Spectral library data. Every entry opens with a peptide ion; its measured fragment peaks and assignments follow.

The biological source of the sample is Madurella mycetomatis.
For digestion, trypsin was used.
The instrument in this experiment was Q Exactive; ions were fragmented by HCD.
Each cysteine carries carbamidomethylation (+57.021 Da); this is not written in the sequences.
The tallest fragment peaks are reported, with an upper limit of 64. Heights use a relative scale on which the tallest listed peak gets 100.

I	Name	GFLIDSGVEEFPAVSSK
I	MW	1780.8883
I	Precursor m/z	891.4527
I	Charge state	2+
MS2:
mz: 588.335; ab: 100; ann: y6
mz: 205.097; ab: 68; ann: b2
mz: 318.181; ab: 54; ann: b3
mz: 177.102; ab: 45; ann: a2
mz: 321.178; ab: 42; ann: y3
mz: 735.404; ab: 32; ann: y7
mz: 169.098; ab: 23; ann: PA internal
mz: 420.245; ab: 22; ann: y4
mz: 199.181; ab: 22; ann: LI-CO internal
mz: 268.166; ab: 19; ann: PAV internal
mz: 713.431; ab: 15
mz: 1351.642; ab: 13; ann: y13
mz: 1149.576; ab: 12; ann: y11
mz: 242.077; ab: 12
mz: 993.490; ab: 11; ann: y9
mz: 234.144; ab: 11; ann: y2
mz: 147.113; ab: 11; ann: y1
mz: 277.118; ab: 10; ann: EF internal
mz: 355.200; ab: 10; ann: PAVS internal
mz: 762.449; ab: 9
mz: 1044.390; ab: 8
mz: 273.161; ab: 8
mz: 283.138; ab: 8
mz: 201.124; ab: 8; ann: ID-CO internal
mz: 227.176; ab: 8; ann: LI internal
mz: 570.325; ab: 7; ann: y6-H2O
mz: 213.087; ab: 7
mz: 197.129; ab: 7
mz: 229.119; ab: 7; ann: ID internal
mz: 141.102; ab: 7; ann: PA-CO internal
mz: 389.688; ab: 6
mz: 383.404; ab: 6
mz: 187.107; ab: 6; ann: VS internal
mz: 238.743; ab: 6
mz: 211.142; ab: 6
mz: 209.856; ab: 6
mz: 358.160; ab: 6; ann: VEE internal
mz: 183.150; ab: 6
mz: 247.820; ab: 6
mz: 354.174; ab: 6
mz: 175.119; ab: 5
mz: 228.138; ab: 5
mz: 185.164; ab: 5
mz: 185.209; ab: 4
mz: 171.113; ab: 4; ann: AV internal
mz: 151.870; ab: 4
Posterior probability: 0.99